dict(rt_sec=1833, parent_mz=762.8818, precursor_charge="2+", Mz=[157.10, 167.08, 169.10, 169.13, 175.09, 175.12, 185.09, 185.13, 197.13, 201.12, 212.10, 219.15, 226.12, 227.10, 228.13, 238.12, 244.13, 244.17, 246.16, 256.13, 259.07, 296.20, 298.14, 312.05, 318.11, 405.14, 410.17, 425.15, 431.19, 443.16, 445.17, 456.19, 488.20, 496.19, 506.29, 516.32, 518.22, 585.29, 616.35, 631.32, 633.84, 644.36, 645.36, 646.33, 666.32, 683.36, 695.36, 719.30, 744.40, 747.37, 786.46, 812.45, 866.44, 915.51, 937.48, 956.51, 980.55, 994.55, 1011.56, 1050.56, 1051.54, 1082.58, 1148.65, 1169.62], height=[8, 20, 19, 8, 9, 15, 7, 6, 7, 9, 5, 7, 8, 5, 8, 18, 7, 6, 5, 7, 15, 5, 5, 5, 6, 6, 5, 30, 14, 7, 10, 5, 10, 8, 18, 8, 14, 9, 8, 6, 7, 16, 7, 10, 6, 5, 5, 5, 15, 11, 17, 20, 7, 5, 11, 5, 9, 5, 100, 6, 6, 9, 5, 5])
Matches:
* [Gln->pyro-Glu]-QM[Oxidation]PSAPQGLEQLAR (0.99)
Theoretical neutral mass: 1523.7402 Da
Precursor mass error: +5.8 ppm
Intensity explained: 40%
Bond coverage: 8 of 13
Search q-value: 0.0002
Protein: Thiamine-phosphate synthase (thiE, Q8X6Y0)
Stretches of unproven order: Q1-M2, P6-Q7, G8-L9, E10-L12
Ion assignments:
  175.12 y1
  238.12 int(PSA-H2O)
  246.16 y2
  256.13 int(PSA)
  259.07 b2
  425.15 b4-H2O
  443.16 b4
  496.19 b5-H2O
  506.29 y9²⁺
  616.35 y5
  633.84 y12²⁺
  786.46 y7
  1011.56 y9
  1082.58 y10
  1169.62 y11

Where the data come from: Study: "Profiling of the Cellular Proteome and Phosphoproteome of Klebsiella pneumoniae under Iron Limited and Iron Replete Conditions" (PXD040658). The sample was obtained from Escherichia coli. Sample details: strain: ATCC 700721; material: cells; treatment: iron replete (10 µM FeSO4); medium: M9 minimal medium; extract: phosphopeptide enrichment (TiO2). The digest was prepared with trypsin. The instrument was Orbitrap Exploris 240, and the fragmentation method was HCD.